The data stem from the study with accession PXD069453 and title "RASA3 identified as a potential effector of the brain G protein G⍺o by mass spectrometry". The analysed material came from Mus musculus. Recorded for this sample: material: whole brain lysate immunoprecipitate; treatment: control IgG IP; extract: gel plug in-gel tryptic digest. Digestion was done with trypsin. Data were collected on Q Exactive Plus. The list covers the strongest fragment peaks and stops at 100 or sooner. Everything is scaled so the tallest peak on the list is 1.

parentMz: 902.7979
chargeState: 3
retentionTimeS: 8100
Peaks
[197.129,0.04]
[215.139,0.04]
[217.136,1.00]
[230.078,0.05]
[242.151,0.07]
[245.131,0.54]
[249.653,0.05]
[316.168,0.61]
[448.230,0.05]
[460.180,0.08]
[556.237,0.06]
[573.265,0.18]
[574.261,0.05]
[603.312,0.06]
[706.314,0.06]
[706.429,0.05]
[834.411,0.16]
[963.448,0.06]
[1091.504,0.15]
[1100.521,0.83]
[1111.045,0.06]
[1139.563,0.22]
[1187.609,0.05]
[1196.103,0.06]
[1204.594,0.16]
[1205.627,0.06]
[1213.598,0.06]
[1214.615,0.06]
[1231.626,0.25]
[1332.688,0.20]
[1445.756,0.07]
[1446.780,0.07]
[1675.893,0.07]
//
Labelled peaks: y3 +C(+57.02)LR 448.230; y5 +EE 706.314; y6 +K 834.411; y7 +E 963.448; y8 +Q 1091.504; y9 +L 1204.594; y10 +K 1332.688; y11 +I 1445.756; y18 2+ 1111.045; y19 2+ +G 1139.563; y20 2+ +L 1196.103; y21 2+ +A 1231.626; b2 +MI 245.131; b3 +A 316.168; a2 217.136; internal-LQ 242.151
ID: MIALGSSLEETEIKLQEKEEC(+57.02)LR [0.99]
Mods: carbamidomethylation on C21 | Chemical formula: C114H196N30O41S2 | Calculated mass: 2705.3616 Da | Error: +3.8 ppm | Cleavages seen: 12 of 22 | Protein match: Myosin phosphatase Rho-interacting protein (Mprip, Q5SWZ5) | Position in protein: 1040-1062 | Protein's organism: Mus musculus | Precursor neutral mass: 2705.372 Da